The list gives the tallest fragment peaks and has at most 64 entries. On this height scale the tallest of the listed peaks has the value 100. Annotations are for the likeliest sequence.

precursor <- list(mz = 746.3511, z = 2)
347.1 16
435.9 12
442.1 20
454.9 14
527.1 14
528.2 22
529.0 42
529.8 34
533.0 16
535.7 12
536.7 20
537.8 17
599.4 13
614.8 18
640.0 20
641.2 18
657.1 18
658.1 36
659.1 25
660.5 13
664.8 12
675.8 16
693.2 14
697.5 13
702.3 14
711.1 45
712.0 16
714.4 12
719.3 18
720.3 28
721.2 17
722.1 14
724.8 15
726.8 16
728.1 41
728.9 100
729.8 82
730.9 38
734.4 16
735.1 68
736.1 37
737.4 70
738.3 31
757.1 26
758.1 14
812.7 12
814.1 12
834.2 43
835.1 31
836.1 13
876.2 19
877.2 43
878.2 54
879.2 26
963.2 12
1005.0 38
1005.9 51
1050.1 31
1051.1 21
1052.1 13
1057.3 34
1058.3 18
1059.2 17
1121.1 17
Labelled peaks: y3 = 347.1, y4 = 533.0, y6 = 735.1, y7 = 834.2, y8 = 963.2, y9 = 1050.1, y13++ = 711.1, b5 = 442.1, b6 = 529.0, b7 = 658.1, b8 = 757.1, b7-H2O = 640.0, prec-H2O++ = 737.4, y6 isotope = 736.1, b8 isotope = 758.1, y9 isotope = 1051.1
Top candidate: AAEVASEVN[+0.9840]SWAEK [probable]
PTMs: deamidation on N9
Calculated mass: 1490.6889 Da
Precursor mass error: -0.8 ppm
Matched intensity: 31%
Bond coverage: 7 of 13
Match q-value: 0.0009
Precursor neutral mass: 1490.688 Da
Residues whose order the peaks leave open: A2-A5, N9-S10, A12-K14

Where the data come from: Digestion was done with trypsin. Fragmentation type: CID. MS2 resolution: low (0.5 m/z tolerance).